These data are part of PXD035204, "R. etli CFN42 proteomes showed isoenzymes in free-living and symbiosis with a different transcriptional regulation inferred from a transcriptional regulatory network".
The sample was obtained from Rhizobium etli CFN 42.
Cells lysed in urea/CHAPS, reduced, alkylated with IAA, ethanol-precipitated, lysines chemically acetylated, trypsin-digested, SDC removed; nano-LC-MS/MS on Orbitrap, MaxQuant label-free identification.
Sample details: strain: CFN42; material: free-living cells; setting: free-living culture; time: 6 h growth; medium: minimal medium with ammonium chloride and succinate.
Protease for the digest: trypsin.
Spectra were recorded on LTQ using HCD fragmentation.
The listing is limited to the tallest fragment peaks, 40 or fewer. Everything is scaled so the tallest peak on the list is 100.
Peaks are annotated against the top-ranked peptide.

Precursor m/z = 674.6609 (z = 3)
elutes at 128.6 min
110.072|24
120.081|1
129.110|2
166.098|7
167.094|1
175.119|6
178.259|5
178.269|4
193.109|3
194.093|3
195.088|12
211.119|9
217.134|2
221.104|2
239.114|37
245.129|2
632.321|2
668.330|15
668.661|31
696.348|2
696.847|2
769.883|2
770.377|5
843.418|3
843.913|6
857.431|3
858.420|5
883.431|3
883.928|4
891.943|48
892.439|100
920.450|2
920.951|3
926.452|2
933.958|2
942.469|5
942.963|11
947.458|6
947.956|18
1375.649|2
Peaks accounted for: 175.119 (y1 +R), 632.321 (y4 +FYF), 858.420 (y6 +PQ(deam)), 696.847 (y10^2), 770.377 (y11^2 +F), 843.913 (y12^2 +F), 892.439 (y13^2 +P), 942.963 (y14^2 +T), 239.114 (b2 +HT), 1375.649 (y10-NH3), 883.431 (y13-H2O^2), 883.928 (y13-NH3^2), 933.958 (y14-H2O^2), 221.104 (b2-H2O), 211.119 (a2), 668.661 (precursor-H2O^3), 217.134 (PF-CO internal), 245.129 (PF internal), 110.072 (immonium H), 120.081 (immonium F)
Top candidate: HTPFFTNYRPQ(deam)FYFR
Probability: 0.80
Other candidates: HTPFFTN(deam)YRPQFYFR (0.10)
Measured neutral mass: 2020.961 Da